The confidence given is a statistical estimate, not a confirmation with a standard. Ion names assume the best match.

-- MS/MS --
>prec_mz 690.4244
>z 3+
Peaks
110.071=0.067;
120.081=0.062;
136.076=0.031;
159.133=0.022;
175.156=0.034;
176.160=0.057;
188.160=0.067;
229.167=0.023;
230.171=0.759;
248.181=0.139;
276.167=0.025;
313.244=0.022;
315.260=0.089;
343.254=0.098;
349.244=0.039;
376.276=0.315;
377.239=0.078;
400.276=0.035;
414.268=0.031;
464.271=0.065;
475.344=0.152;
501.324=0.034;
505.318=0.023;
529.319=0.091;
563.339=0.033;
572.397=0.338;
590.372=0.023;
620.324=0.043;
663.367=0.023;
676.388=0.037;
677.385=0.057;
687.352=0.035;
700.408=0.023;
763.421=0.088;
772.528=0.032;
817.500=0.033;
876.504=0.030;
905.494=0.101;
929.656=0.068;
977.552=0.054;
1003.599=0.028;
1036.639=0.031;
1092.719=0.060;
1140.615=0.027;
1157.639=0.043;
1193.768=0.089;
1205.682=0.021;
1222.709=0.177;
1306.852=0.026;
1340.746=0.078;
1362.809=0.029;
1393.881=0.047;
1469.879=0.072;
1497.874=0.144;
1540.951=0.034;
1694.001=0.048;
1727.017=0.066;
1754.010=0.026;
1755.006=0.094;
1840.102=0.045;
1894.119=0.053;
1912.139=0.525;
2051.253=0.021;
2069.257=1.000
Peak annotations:
376.28  y1 +K[+229.1629]
475.34  y2 +V
572.40  y3 +P
929.66  y4 +K[+229.1629]
1092.72  y5 +Y
1193.77  y6 +T
1306.85  y7 +I
1393.88  y8 +S
1540.95  y9 +F
1727.02  y11 +GE
343.25  b1 +[+229.1629]-L
400.28  b2 +G
529.32  b3 +E
676.39  b4 +F
763.42  b5 +S
876.50  b6 +I
977.55  b7 +T
1140.62  b8 +Y
1497.87  b9 +K[+229.1629]
1694.00  b11 +PV
315.26  a1
501.32  a3
1469.88  a9
2069.26  precursor
120.08  immonium F
136.08  immonium Y
230.17  whole tag
Match: [+229.1629]-LGEFSITYK[+229.1629]PVK[+229.1629] (very strong, 99%)
PTMs: a TMT 6/10/11-plex tag on the N-terminus, a TMT 6/10/11-plex tag on K9 and a TMT 6/10/11-plex tag on K12; Intensity explained: 63%; Bond coverage: 11 of 11; Species: Homo sapiens; Termini: one end was not made by the enzyme

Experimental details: The sample under study is from Homo sapiens. Digestion: trypsin. These spectra were measured on Q Exactive HF-X. Note that fragments of known charge are reported as if singly charged.